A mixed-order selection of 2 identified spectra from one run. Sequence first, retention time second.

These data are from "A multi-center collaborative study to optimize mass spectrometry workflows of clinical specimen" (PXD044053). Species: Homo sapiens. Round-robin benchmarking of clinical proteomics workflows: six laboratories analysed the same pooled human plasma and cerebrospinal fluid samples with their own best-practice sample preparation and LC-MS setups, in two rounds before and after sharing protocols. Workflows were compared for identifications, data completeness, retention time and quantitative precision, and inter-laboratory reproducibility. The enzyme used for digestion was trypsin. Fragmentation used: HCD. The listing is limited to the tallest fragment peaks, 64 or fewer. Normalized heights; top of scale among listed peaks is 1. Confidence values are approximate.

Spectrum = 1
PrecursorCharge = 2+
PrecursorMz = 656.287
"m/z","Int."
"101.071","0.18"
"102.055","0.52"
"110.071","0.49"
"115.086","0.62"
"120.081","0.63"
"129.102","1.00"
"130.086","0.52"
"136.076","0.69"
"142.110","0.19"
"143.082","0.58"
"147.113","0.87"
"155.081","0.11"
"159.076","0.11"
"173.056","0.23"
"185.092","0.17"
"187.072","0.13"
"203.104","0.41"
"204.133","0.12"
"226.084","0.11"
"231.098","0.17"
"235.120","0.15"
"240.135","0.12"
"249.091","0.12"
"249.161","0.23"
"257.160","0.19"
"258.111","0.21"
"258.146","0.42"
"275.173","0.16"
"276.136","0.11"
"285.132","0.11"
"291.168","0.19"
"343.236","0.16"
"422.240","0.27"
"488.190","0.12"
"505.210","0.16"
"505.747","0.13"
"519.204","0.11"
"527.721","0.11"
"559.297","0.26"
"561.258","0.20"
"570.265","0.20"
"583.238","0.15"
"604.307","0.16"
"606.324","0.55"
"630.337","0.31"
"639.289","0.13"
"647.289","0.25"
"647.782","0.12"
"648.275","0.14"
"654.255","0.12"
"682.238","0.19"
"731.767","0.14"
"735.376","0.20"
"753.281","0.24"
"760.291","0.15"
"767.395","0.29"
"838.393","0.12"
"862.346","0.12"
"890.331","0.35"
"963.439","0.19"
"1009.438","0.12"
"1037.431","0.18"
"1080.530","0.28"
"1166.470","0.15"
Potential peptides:
- GDENEHAHFQK | 99%
Fragment ions: 147.113 = y1; 275.173 = y2; 422.240 = y3; 559.297 = y4; 630.337 = y5; 767.395 = y6; 505.747 = y8^2+; 570.265 = y9^2+; 173.056 = b2; 682.238 = b6; 753.281 = b7; 890.331 = b8; 519.204 = b9^2+; 583.238 = b10^2+; 129.102 = y1-H2O; 130.086 = y1-NH3; 257.160 = y2-H2O; 258.146 = y2-NH3; 561.258 = y9-H2O^2+; 862.346 = a8; 647.289 = parent-H2O^2+; 647.782 = parent-NH3^2+; 101.071 = imm(Q); 102.055 = imm(E); 110.071 = imm(H); 120.081 = imm(F)
RT (min): 31.3

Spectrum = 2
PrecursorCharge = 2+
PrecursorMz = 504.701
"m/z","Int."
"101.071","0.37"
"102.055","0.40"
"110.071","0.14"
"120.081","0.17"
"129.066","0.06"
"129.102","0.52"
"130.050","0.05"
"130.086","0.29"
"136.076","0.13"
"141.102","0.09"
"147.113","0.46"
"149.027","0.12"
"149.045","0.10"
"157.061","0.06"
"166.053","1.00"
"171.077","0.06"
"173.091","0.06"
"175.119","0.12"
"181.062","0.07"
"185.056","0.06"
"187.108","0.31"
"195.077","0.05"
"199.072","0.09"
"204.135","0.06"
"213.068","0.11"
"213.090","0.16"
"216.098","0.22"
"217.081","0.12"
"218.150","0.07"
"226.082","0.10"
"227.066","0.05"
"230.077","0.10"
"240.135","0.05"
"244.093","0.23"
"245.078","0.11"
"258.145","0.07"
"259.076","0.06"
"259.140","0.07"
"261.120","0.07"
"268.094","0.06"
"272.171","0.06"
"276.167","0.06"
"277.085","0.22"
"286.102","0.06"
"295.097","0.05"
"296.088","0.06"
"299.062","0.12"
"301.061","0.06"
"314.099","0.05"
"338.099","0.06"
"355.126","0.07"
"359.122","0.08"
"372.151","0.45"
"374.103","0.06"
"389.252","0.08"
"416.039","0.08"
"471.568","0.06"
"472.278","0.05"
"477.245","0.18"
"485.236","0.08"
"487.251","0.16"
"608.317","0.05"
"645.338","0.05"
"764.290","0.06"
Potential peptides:
- NEQINDEM[Oxidation] | 99%
Fragment ions: 166.053 = y1; 295.097 = y2; 244.093 = b2; 372.151 = b3; 485.236 = b4; 277.085 = y2-H2O; 226.082 = b2-H2O; 227.066 = b2-NH3; 355.126 = b3-NH3; 216.098 = a2; 359.122 = internal NDE; 101.071 = imm(Q); 102.055 = imm(E)
RT (min): 16.8